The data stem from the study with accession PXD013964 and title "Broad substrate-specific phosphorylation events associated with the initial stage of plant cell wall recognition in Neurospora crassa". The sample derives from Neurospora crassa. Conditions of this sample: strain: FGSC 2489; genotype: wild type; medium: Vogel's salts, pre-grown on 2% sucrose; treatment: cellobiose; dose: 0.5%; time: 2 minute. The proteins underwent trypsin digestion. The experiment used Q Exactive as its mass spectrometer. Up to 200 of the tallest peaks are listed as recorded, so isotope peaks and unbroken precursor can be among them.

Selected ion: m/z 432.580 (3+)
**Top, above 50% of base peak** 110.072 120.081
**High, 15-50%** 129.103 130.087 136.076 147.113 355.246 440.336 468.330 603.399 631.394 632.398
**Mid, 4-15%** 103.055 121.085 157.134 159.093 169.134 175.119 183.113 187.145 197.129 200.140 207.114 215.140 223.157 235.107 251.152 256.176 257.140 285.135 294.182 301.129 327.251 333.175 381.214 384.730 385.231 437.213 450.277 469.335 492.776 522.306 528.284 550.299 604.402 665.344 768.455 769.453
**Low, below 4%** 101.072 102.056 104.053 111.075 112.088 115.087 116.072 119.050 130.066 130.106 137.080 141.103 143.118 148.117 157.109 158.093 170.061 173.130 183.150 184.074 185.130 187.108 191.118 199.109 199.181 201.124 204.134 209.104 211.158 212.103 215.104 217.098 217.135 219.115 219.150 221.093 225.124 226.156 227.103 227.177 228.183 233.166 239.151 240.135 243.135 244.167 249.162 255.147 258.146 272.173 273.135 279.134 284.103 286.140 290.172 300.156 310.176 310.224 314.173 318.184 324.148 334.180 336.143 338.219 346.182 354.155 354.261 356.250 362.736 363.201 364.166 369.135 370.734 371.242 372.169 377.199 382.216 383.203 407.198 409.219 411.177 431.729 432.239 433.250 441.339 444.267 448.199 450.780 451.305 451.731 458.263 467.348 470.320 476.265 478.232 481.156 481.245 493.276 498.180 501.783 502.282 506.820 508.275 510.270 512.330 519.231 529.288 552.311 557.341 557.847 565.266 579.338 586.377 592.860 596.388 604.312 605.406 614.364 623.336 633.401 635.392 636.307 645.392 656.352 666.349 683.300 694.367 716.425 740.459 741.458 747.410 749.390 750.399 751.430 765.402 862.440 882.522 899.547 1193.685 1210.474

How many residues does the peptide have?
The peptide is 10 residues long.

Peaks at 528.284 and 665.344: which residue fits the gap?
The distance between the peaks is 137.060, which fits the residue mass of histidine (H), 137.059.

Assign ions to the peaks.
147.113 -> y1 +K, 294.182 -> y2 +F, 381.214 -> y3 +S, 528.284 -> y4 +F, 665.344 -> y5 +H, 333.175 -> y5++, 256.176 -> b2 +RV, 355.246 -> b3 +V, 468.330 -> b4 +L, 631.394 -> b5 +Y, 768.455 -> b6 +H, 384.730 -> b6++, 458.263 -> b7++ +F, 501.783 -> b8++ +S, 129.103 -> y1-H2O, 130.087 -> y1-NH3, 363.201 -> y3-H2O, 510.270 -> y4-H2O, 239.151 -> b2-NH3, 120.081 -> b2-NH3++, 338.219 -> b3-NH3, 451.305 -> b4-NH3, 226.156 -> b4-NH3++, 614.364 -> b5-NH3, 751.430 -> b6-NH3, 492.776 -> b8-H2O++, 228.183 -> a2, 327.251 -> a3, 440.336 -> a4, 603.399 -> a5, 740.459 -> a6, 207.114 -> int FS-CO, 217.098 -> int FS-H2O, 235.107 -> int FS, 257.140 -> int HF-CO, 273.135 -> int YH-CO, 285.135 -> int HF, 301.129 -> int YH, 354.155 -> int HFS-H2O, 372.169 -> int HFS, 448.199 -> int YHF, 110.072 -> immonium H, 112.088 -> immonium R-NH3, 136.076 -> immonium Y, 111.075 -> immonium H iso1, 130.106 -> y1-H2O iso1, 137.080 -> immonium Y iso1, 148.117 -> y1 iso1, 286.140 -> int HF iso1, 356.250 -> b3 iso1, 382.216 -> y3 iso1, 385.231 -> b6++ iso1, 441.339 -> a4 iso1, 469.335 -> b4 iso1, 493.276 -> b8-H2O++ iso1, 502.282 -> b8++ iso1, 529.288 -> y4 iso1, 604.402 -> a5 iso1, 605.406 -> a5 iso2, 632.398 -> b5 iso1, 633.401 -> b5 iso2, 666.349 -> y5 iso1, 741.458 -> a6 iso1, 769.453 -> b6 iso1

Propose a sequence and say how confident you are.
RVVLYHFSFK
Match probability: 0.99

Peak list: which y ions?
y1, y2, y3, y4 and y5.